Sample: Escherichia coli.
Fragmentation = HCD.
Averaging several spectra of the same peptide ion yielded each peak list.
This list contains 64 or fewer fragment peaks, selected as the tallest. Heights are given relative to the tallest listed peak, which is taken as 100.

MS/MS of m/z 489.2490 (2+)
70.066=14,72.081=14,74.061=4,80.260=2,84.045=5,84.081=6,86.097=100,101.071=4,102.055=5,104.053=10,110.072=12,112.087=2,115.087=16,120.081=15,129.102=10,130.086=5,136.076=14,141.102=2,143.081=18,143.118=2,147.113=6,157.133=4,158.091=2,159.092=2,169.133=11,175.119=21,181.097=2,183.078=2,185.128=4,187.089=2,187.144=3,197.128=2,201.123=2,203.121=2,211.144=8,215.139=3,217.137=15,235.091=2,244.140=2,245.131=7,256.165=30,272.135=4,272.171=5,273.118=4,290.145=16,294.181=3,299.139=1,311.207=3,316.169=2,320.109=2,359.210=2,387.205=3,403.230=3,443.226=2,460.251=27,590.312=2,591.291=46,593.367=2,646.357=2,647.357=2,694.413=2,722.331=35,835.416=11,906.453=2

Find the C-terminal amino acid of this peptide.
R, arginine.

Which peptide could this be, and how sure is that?
AALMMGIN[+0.9840]R, high

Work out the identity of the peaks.
175.119  y1
290.145  y2
403.230  y3
460.251  y4
591.291  y5
722.331  y6
835.416  y7
906.453  y8
143.081  b2
256.165  b3
387.205  b4
158.091  y1-NH3
272.135  y2-H2O
273.118  y2-NH3
443.226  y4-NH3
115.087  a2
359.210  a4
157.133  internal AL-CO
185.128  internal AL
217.137  internal LM-CO
245.131  internal LM
316.169  internal ALM
320.109  internal MMG
86.097  imm L/I
104.053  imm M
112.087  imm R-NH3

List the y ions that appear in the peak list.
y1, y2, y3, y4, y5, y6, y7 and y8.

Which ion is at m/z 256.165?
What appears at m/z 256.165 is b3, namely the first 3 residues (AAL), charge 1+.